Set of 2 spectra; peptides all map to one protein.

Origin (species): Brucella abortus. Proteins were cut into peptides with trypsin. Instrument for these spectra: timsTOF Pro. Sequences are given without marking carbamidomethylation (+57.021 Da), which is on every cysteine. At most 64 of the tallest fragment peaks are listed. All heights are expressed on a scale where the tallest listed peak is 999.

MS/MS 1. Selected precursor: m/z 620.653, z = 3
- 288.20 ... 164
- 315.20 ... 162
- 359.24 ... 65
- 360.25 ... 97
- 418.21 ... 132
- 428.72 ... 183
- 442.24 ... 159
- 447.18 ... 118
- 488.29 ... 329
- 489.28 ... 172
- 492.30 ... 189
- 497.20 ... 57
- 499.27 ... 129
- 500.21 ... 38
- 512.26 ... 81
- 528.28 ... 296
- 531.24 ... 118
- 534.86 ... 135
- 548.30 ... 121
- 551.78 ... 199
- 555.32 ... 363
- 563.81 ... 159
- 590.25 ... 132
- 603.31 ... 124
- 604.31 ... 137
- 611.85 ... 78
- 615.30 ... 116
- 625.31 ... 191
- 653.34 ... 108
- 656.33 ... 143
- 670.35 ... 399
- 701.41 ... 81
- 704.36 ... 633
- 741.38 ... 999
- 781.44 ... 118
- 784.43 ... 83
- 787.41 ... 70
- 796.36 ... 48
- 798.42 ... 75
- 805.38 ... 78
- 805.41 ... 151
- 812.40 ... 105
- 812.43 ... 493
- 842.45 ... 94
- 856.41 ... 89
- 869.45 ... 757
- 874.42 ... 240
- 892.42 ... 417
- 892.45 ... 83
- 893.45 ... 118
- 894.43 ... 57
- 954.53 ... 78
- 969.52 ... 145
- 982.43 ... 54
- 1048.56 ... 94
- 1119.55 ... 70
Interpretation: VRADLDAAGVSTTDEAIR
Match confidence: near certain
Peak identities: 288.20 (y2) | 359.24 (y3) | 488.29 (y4) | 603.31 (y5) | 704.36 (y6) | 805.41 (y7) | 892.42 (y8) | 1119.55 (y11) | 442.24 (b4) | 555.32 (b5) | 670.35 (b6) | 741.38 (b7) | 812.43 (b8) | 869.45 (b9) | 528.28 (b11++) | 787.41 (y7-H2O) | 874.42 (y8-H2O) | 551.78 (y11-NH3++) | 784.43 (a8)

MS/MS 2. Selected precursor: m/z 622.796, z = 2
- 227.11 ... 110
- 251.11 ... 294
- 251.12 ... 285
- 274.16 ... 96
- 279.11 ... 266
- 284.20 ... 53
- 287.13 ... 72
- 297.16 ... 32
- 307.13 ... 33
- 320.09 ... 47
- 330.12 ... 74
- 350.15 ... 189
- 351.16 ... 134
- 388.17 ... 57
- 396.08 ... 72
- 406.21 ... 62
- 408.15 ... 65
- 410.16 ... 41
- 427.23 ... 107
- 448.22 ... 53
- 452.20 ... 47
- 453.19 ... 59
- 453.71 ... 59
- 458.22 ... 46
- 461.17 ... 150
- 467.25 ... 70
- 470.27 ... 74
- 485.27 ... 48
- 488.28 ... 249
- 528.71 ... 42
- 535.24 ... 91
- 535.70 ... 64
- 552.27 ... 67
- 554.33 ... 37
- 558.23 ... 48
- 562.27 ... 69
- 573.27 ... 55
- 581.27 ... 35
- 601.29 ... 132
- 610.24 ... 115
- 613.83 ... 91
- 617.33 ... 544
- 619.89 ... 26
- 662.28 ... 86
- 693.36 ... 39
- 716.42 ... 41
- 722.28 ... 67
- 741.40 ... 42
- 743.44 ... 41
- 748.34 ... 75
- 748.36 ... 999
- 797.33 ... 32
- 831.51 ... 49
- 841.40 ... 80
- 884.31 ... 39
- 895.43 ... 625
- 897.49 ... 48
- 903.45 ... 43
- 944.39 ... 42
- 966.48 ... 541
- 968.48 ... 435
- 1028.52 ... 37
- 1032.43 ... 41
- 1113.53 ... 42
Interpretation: MFAFMEEAIR
Match confidence: near certain
Peak identities: 488.28 (y4) | 617.33 (y5) | 748.36 (y6) | 895.43 (y7) | 448.22 (y7++) | 966.48 (y8) | 1113.53 (y9) | 279.11 (b2) | 350.15 (b3) | 470.27 (y4-H2O) | 251.12 (a2) | 461.17 (int(MEEA))

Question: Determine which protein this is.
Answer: DUF1476 domain-containing protein (BruAb1_0856, Q57DR2).

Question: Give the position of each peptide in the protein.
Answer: VRADLDAAGVSTTDEAIR (73-90), MFAFMEEAIR (93-102).

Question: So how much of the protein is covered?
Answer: 26% of the sequence (28 out of 107 residues).